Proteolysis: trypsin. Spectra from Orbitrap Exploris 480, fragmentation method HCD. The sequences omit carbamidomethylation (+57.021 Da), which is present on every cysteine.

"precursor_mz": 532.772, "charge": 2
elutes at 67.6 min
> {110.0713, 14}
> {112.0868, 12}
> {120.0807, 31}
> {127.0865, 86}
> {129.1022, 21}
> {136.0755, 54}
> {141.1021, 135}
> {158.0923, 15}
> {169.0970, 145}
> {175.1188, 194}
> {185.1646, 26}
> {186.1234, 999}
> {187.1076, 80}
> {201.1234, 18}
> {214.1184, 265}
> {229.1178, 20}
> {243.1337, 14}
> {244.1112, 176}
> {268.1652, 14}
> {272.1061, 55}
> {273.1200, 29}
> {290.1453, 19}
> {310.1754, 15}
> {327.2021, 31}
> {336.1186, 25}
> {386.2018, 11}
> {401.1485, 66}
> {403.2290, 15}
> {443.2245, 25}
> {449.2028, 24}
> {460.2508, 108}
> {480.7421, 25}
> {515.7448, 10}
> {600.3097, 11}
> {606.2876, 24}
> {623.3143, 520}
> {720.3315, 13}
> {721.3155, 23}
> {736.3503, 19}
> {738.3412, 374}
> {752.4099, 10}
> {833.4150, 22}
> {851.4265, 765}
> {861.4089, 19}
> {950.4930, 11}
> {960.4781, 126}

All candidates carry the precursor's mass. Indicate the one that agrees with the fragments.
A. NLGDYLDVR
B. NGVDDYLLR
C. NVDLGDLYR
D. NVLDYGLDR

(D)
The number of matched b and y ions is 2 for A, 2 for B, 5 for C and 10 for D.

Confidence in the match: almost certain, 99%
What each peak is: 112.0868 R-17 immonium, 136.0755 Y immonium, 158.0923 y1-17, 175.1188 y1, 186.1234 a2, 201.1234 internal LD-28, 214.1184 b2, 229.1178 internal LD, 273.1200 y2-17, 290.1453 y2, 310.1754 b3-17, 327.2021 b3, 336.1186 internal DYG, 386.2018 y3-17, 403.2290 y3, 443.2245 y4-17, 449.2028 internal LDYG, 460.2508 y4, 606.2876 y5-17, 623.3143 y5, 720.3315 y6-18, 721.3155 y6-17, 738.3412 y6, 833.4150 y7-18, 851.4265 y7, 950.4930 y8